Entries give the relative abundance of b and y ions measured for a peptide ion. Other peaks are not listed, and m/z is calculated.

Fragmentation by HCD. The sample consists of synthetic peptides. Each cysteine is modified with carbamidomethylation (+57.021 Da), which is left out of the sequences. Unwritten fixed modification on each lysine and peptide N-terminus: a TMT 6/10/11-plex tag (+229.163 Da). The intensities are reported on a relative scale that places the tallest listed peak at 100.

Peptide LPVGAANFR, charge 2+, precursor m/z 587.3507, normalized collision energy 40
175.119 36% y1
322.187 7% y2
343.254 68% b1
436.230 2% y3
440.307 5% b2
507.267 4% y4
539.375 6% b3
578.305 2% y5
596.397 15% b4
635.326 16% y6
667.434 16% b5
734.394 10% y7
738.471 11% b6
831.447 100% y8
852.514 7% b7

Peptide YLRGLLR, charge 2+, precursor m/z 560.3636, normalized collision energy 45
175.119 100% y1
288.203 5% y2
360.224 5% b4++
364.250 1% y6++
393.234 36% b1
401.287 3% y3
416.766 3% b5++
458.309 19% y4
473.308 3% b6++
506.318 18% b2
662.419 4% b3
719.440 4% b4
832.524 6% b5

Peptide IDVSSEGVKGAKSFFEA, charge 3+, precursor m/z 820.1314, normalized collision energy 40
343.254 32% b1
458.281 100% b2
557.350 19% b3
644.382 14% b4
687.406 9% b9++
715.916 5% b10++
721.924 6% y9++
731.414 8% b5
751.435 5% b11++
771.458 2% y10++
799.969 7% y11++
860.456 13% b6
864.490 2% y12++
908.006 3% y13++
917.478 14% b7
930.064 1% b12++
951.522 7% y14++
957.524 7% y6
1001.057 5% y15++
1016.546 8% b8
1028.561 7% y7
1058.570 6% y16++
1085.583 13% y8
1442.841 4% y9
1501.863 1% b11

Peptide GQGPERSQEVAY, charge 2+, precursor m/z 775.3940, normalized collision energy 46
182.081 29% y1
253.118 9% y2
287.192 39% b1
415.250 52% b2
427.738 12% b6++
472.272 100% b3
535.283 13% b8++
569.324 6% b4
599.804 26% b9++
698.367 59% b5
852.421 15% y7
941.500 13% b7
1069.559 3% b8
1078.516 5% y9
1135.538 7% y10
1198.601 4% b9

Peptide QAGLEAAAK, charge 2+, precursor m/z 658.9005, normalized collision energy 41
358.229 100% b1
376.276 68% y1
429.266 53% b2
447.313 49% y2
486.287 59% b3
518.350 36% y3
589.387 42% y4
599.371 38% b4
718.430 18% y5
728.414 64% b5
799.451 46% b6
870.488 44% b7
888.535 17% y7
959.572 47% y8

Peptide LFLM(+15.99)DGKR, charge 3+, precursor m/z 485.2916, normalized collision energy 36
175.119 11% y1
266.692 1% y2++
295.203 100% y3++
343.254 15% b1
352.716 22% y4++
490.323 24% b2
589.398 3% y3
603.407 19% b3
640.378 2% b7++
750.442 1% b4
865.469 4% b5